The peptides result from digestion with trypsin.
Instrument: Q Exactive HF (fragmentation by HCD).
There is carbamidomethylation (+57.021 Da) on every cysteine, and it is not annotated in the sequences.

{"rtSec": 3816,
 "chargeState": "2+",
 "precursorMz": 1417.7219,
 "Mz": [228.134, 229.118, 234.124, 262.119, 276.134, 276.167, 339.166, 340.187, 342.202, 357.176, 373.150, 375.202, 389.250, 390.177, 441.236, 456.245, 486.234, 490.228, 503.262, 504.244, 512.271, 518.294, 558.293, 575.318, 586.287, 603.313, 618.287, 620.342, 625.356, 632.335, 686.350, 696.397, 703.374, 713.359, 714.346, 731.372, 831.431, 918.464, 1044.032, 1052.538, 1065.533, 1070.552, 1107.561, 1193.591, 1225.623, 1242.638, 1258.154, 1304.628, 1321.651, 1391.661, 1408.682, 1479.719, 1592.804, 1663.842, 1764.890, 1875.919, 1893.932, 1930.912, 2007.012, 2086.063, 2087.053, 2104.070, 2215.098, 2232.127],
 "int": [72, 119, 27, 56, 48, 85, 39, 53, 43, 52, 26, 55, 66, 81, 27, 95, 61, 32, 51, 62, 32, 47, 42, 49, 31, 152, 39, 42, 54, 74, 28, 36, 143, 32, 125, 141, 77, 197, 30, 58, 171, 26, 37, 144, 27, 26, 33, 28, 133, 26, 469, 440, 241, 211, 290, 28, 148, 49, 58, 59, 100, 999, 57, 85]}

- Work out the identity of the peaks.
  2104.070 is y19, 1408.682 is y12, 1479.719 is y13, 1764.890 is y16, 1592.804 is y14, 1663.842 is y15, 918.464 is y8, 1065.533 is y9, 603.313 is b5, 1893.932 is y17, 1193.591 is y10, 703.374 is y6, 731.372 is b6, 1321.651 is y11, 714.346 is b6-NH3, 229.118 is b2, 2087.053 is y19-NH3, 456.245 is b4, 2232.127 is y20, 276.167 is y2, 390.177 is int. NFQ, 831.431 is y7, 632.335 is y5, 228.134 is int. LN, 389.250 is y3, 504.244 is int. ELNF, 2086.063 is y19-H2O, 1052.538 is y19++, 2007.012 is y18, 2215.098 is y20-NH3, 262.119 is int. NF, 375.202 is int. LNF, 625.356 is int. PLETAL, 340.187 is int. PLE, 357.176 is int. ELN, 503.262 is int. LNFQ, 575.318 is a5, 276.134 is int. FQ, 518.294 is y4, 342.202 is b3, 339.166 is int. ELN-H2O, 1107.561 is y20-H2O++, 512.271 is int. PLETA, 713.359 is b6-H2O, 586.287 is b5-NH3, 1044.032 is y19-NH3++, 1304.628 is y11-NH3, 686.350 is y6-NH3, 1875.919 is y17-H2O, 234.124 is int. NF-CO, 441.236 is int. PLET, 1242.638 is b11, 1391.661 is y12-NH3, 1070.552 is b9

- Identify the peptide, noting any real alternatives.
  {"VELNFQPLETALASQQFSQANEITR": "confident"}

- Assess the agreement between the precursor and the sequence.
  With a calculated m/z of 1417.7196, the error comes to +1.6 ppm.

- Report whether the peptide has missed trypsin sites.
  Count: 0.